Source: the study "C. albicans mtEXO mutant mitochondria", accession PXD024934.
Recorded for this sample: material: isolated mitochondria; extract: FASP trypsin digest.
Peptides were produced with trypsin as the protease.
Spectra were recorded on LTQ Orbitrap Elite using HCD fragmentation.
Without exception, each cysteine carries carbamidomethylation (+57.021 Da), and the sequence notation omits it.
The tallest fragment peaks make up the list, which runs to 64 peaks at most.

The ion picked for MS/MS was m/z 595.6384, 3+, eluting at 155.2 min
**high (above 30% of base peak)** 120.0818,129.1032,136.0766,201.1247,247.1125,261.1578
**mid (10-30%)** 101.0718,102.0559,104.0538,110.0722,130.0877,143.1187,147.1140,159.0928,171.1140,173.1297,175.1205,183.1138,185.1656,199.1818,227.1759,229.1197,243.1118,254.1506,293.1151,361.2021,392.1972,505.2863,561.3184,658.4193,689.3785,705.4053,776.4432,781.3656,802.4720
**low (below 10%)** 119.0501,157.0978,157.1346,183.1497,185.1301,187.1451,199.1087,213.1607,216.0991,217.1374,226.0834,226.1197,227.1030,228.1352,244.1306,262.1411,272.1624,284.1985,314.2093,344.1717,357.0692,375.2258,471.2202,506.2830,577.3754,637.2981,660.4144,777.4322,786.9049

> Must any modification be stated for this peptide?
No reportable modification.

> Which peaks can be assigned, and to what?
101.07 [Imm-Q], 102.06 [Imm-E], 104.05 [Imm-M], 120.08 [Imm-F], 129.10 [y1-18], 130.09 [y1-17], 136.08 [Imm-Y], 143.12 [internal VA-28], 147.11 [y1], 171.11 [internal VA], 199.18 [internal LL-28], 201.12 [a2], 227.18 [internal LL], 229.12 [b2], 243.11 [internal NQ], 244.13 [y2-17], 254.15 [internal ASL-18], 261.16 [y2], 272.16 [internal ASL], 293.12 [internal YE], 314.21 [internal SLL], 392.20 [y3], 471.22 [b4], 505.29 [y4], 705.41 [y6], 776.44 [y7], 781.37 [b6]

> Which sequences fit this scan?
VENQFYEVASLLMNK
ID confidence: firm

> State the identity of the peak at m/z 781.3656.
The annotation at m/z 781.3656 is b6, which stands for the first 6 residues (VENQFY), charge 1+.

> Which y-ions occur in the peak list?
y1, y2, y3, y4, y6 and y7.